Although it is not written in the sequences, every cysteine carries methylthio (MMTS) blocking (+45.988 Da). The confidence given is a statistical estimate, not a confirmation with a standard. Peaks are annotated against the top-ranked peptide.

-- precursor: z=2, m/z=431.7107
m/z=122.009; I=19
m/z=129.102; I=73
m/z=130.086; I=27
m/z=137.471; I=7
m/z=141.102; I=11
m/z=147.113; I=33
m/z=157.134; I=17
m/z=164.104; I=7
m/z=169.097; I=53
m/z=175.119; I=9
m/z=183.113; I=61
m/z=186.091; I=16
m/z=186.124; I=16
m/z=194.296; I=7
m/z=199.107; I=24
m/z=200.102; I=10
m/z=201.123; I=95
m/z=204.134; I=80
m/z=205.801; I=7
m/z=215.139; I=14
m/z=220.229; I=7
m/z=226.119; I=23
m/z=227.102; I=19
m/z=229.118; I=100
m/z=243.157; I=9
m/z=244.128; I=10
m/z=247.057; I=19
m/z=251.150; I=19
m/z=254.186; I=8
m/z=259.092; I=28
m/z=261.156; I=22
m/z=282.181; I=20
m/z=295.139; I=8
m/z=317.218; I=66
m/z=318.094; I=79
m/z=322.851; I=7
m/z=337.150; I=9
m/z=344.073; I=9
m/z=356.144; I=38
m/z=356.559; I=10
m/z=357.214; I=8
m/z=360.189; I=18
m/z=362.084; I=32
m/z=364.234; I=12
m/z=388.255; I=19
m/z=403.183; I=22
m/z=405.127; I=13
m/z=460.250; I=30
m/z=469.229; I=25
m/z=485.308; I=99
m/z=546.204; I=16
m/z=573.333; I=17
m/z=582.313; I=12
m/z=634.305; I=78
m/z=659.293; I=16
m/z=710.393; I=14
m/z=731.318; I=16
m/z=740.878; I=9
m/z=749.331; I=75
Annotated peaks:
- 129.102: y1-H2O
- 130.086: y1-NH3
- 141.102: int PA-CO
- 147.113: y1
- 169.097: int PA
- 186.124: y2-H2O
- 201.123: a2
- 204.134: y2
- 229.118: b2
- 243.157: y5++
- 247.057: int CP
- 282.181: int PAI
- 317.218: y3
- 318.094: int CPA
- 362.084: int DCP
- 388.255: y4
- 485.308: y5
- 546.204: b5
- 634.305: y6
- 659.293: b6
- 731.318: y7-H2O
- 749.331: y7
Peptide call: LDCPAIGK - secure, 99%
Mods: only the fixed ones | Monoisotopic mass: 861.4088 Da | Matched intensity: 63% | Backbone bonds with an ion: 7 of 7 | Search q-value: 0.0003 | Protein: Uncharacterized protein (AXG93_1409s1230, A0A176WKT2) | Location: 176-183 | Organism: Marchantia polymorpha | Neutral mass: 861.407 Da

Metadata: The origin of the sample is Marchantia polymorpha. Peptides were produced with trypsin as the protease. Data were collected with HCD fragmentation on Orbitrap Exploris 480.